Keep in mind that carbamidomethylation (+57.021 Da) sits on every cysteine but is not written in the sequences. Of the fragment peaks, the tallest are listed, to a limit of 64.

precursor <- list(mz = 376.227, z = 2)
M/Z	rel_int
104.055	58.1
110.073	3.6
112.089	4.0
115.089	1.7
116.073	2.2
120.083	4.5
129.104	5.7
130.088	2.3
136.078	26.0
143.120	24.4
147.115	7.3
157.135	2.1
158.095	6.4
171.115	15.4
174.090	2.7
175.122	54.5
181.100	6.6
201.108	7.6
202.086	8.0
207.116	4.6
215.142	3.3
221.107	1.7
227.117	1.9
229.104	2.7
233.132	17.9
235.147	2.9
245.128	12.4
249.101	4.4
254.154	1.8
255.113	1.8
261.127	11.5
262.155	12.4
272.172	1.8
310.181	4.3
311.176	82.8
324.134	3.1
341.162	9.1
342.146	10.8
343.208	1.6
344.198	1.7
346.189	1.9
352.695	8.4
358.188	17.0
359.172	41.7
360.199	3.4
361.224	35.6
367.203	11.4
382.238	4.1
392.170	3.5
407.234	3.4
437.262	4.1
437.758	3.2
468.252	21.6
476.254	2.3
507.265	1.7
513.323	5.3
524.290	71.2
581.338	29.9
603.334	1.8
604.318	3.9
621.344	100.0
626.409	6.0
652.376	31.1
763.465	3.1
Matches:
- VAITGYK (firm, 99%)
Modified residues: none
Calculated monoisotopic mass: 750.4276 Da
Cleavages seen: 6 of 6
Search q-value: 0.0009
Order taken from the database: none
Assigned peaks: 129.104 = y1-H2O | 130.088 = y1-NH3 | 136.078 = immonium Y | 143.120 = a2 | 147.115 = y1 | 171.115 = b2 | 310.181 = y2 | 367.203 = y3 | 468.252 = y4 | 581.338 = y5 | 652.376 = y6

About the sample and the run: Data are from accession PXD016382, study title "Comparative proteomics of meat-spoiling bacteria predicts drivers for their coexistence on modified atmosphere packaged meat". Recorded for this sample: material: bacterial cells; medium: meat simulation medium; time: exponential growth phase. The digest was prepared with trypsin. MS2 spectra: HCD, acquired on Q Exactive HF-X.